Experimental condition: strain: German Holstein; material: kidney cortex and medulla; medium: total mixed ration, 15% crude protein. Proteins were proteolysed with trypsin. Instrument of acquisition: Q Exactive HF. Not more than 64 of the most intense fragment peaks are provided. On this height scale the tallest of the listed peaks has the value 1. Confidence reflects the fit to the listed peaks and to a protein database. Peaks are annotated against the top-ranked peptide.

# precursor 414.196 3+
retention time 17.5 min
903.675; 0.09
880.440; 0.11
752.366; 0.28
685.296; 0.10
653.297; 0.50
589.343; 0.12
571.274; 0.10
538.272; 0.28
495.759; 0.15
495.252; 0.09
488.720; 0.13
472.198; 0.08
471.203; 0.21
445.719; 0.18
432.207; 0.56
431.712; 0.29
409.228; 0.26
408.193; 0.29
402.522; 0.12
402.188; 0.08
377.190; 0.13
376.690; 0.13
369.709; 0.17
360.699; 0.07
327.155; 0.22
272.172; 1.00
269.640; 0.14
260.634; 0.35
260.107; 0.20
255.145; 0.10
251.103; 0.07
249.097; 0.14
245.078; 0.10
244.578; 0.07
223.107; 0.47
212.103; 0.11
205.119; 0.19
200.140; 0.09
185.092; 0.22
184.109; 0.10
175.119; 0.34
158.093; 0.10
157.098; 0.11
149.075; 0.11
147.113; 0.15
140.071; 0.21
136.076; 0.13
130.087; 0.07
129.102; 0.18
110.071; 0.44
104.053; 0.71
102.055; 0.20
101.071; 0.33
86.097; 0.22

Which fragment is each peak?
m/z 101.071: a1
m/z 102.055: imm E
m/z 104.053: imm M
m/z 110.071: imm H
m/z 158.093: y1-NH3
m/z 175.119: y1
m/z 205.119: y3^2+
m/z 212.103: b2-H2O
m/z 245.078: internal DE
m/z 255.145: y2-NH3
m/z 260.107: internal MQ
m/z 260.634: y4-H2O^2+
m/z 269.640: y4^2+
m/z 272.172: y2
m/z 327.155: y5^2+
m/z 376.690: y6^2+
m/z 408.193: p-H2O^3+
m/z 409.228: y3
m/z 431.712: y7-H2O^2+
m/z 432.207: y7-NH3^2+
m/z 471.203: b4-H2O
m/z 538.272: y4
m/z 653.297: y5
m/z 685.296: b6-H2O
m/z 752.366: y6
m/z 880.440: y7

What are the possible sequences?
QTMQVDEHPR
Estimated confidence: 0.99

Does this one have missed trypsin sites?
There are none.

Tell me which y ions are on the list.
y1, y2, y3, y4, y5, y6 and y7.

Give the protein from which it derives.
3-ketoacyl-CoA thiolase, mitochondrial (ACAA2, Q3T0R7), residues 215 to 224.